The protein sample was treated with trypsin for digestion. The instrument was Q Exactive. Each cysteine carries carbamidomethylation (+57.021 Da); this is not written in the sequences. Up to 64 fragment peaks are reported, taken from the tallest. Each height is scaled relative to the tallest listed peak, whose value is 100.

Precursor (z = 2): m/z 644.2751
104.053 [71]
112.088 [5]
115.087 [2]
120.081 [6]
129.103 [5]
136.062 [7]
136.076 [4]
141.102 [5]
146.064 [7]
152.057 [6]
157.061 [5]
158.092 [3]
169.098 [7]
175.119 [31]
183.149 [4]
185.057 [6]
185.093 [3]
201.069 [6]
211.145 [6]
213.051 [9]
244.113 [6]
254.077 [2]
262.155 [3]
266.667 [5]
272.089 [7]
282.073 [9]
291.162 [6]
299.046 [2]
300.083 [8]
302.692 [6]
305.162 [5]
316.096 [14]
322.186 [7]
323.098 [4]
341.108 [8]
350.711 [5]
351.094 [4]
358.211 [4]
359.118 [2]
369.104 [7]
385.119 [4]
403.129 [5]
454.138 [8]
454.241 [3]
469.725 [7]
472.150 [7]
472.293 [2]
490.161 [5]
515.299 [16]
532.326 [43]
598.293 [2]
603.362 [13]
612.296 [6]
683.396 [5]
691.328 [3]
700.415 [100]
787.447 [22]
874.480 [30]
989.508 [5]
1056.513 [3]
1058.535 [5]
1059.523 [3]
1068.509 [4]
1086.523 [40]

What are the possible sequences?
MS(ph)DSSPAPLFR - very high, 99%

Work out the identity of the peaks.
104.053 is imm. M | 112.088 is imm. R-NH3 | 120.081 is imm. F | 141.102 is PA-CO internal | 158.092 is y1-NH3 | 169.098 is PA internal | 175.119 is y1 | 183.149 is PL-CO internal | 185.093 is SP internal | 201.069 is b2-H3PO4 | 211.145 is PL internal | 299.046 is b2 | 305.162 is y2-NH3 | 316.096 is b3-H3PO4 | 322.186 is y2 | 350.711 is y6++ | 358.211 is PLF internal | 403.129 is b4-H3PO4 | 490.161 is b5-H3PO4 | 515.299 is y4-NH3 | 532.326 is y4 | 603.362 is y5 | 700.415 is y6 | 787.447 is y7 | 874.480 is y8 | 989.508 is y9 | 1058.535 is y10-H3PO4

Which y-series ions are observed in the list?
y1, y2, y4, y5, y6, y7, y8 and y9.